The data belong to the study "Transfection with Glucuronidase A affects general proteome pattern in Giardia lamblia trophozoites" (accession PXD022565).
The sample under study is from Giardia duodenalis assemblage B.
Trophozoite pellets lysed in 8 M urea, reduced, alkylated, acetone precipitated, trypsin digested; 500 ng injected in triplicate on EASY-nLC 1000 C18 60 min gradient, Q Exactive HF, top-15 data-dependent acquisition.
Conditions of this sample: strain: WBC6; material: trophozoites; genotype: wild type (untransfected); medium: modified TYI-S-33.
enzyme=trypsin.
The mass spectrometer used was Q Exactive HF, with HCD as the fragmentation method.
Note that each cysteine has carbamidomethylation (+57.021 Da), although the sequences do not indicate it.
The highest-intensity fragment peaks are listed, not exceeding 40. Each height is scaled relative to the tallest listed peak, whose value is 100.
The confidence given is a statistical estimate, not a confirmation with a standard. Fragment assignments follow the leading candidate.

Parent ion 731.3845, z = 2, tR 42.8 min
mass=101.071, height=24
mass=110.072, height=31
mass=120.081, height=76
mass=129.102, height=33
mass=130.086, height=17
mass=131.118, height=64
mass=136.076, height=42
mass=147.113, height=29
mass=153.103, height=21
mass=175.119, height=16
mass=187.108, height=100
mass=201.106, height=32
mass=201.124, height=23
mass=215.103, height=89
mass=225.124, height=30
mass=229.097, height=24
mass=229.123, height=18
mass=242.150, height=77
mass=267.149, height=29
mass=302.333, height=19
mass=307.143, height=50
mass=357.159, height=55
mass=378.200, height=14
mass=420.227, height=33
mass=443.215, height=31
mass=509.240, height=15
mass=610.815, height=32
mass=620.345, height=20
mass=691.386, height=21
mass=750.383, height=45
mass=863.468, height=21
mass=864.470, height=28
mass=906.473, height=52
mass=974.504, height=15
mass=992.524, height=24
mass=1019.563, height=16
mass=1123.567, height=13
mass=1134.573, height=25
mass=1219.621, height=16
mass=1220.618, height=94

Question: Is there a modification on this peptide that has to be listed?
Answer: Modifications to report: none.

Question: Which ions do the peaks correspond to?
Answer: y1 +K = 147.113, y2 +C = 307.143, y3 +I = 420.227, y5 +SI = 620.345, y6 +A = 691.386, y8 +SQ = 906.473, y9 +L = 1019.563, y10 +D = 1134.573, b2 +DV = 215.103, b4 +LD = 443.215, y1-H2O = 129.102, y1-NH3 = 130.086, a2 = 187.108, immonium Q = 101.071

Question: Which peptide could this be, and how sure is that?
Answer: DVLDLSQASIICK (confident)

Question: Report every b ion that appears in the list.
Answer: b2 and b4.

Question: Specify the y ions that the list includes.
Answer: y1, y2, y3, y5, y6, y8, y9 and y10.

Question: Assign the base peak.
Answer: You are looking at a2 at m/z 187.108, which corresponds to the first 2 residues (DV), charge 1+, minus CO.

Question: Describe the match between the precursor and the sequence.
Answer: The calculated m/z is 731.3845, so the error is 0.0 ppm.